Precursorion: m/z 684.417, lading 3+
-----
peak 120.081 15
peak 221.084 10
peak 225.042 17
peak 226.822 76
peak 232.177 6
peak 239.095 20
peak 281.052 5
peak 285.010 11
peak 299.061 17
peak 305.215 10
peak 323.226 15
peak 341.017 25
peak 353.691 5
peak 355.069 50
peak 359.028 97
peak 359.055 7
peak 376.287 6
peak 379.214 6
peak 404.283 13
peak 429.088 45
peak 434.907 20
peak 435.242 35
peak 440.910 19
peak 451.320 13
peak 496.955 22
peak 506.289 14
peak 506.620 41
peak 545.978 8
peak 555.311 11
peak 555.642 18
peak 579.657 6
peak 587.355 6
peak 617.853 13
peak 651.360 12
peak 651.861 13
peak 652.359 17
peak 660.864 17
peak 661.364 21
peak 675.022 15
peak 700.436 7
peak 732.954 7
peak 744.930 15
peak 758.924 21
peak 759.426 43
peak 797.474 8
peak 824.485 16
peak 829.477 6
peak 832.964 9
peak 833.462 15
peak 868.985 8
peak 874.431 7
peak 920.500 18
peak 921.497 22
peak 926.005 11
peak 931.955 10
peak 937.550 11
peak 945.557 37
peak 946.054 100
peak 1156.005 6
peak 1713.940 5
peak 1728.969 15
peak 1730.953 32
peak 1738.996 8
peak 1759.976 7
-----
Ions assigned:
cleaved tag: 305.215
a1+: 376.287
b1+: 404.283
y5+: 587.355
y6+: 700.436
b8++: 732.954
b9++: 797.474
y12++: 824.485
y7+: 829.477
Candidates, best first:
- (tmtpro)-VGLSK(tmtpro)EEIELLGR	90%
Modifications: a TMTpro tag on the N-terminus and a TMTpro tag on K5
Formula: C79[13C]14H161N19[15N]4O27
Cleavages seen: 5 of 12
Observed mass: 2050.229 Da

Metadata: Digested with trypsin. Spectra from Orbitrap Fusion Lumos.